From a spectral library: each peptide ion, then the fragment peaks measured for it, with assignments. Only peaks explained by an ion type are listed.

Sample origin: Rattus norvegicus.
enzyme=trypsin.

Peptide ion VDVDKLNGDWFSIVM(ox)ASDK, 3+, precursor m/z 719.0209
<peaks>
159.09  100.00 immonium W
187.11  24.98 a2
215.10  21.56 b2
244.13  14.58 y2-H2O
349.17  13.99 y3
420.21  48.49 y4
503.25  34.64 y5-CH4SO
567.24  32.06 y5
602.31  51.22 y6-CH4SO
666.31  71.19 y6
779.40  40.55 y7
802.43  89.11 y8-CH4SO
866.43  89.60 y8
949.50  22.88 y9-CH4SO
956.46  58.11 b9
1013.50  24.27 y9
1142.55  28.12 b10
</peaks>
Probability correct: 99%

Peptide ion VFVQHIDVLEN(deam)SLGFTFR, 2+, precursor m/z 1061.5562
<peaks>
219.15  15.77 a2
247.14  27.91 b2
583.34  14.89 a5
611.33  19.69 b5
827.44  100.00 y7
839.44  15.52 b7
942.47  34.40 y8
1071.51  21.45 y9
1184.59  18.59 y10
1283.65  17.69 y11
1398.69  45.14 y12
1511.77  26.10 y13
1648.82  19.57 y14
</peaks>
Probability correct: 99%

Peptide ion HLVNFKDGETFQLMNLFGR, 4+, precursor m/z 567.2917
<peaks>
158.09  16.11 y1-NH3
175.12  12.54 y1
223.16  36.43 a2
232.14  19.08 y2
251.15  55.27 b2
332.21  23.94 b3-H2O
350.22  18.13 b3
359.18  12.73 int(LMN)
379.21  44.56 y3
492.29  24.26 y4
562.28  14.95 b10-H2O²⁺
589.31  16.44 y5-NH3
606.34  100.00 y5
611.33  28.03 b5
720.35  14.97 y6-NH3
737.38  68.46 y6
850.46  39.40 y7
</peaks>
Probability correct: 99%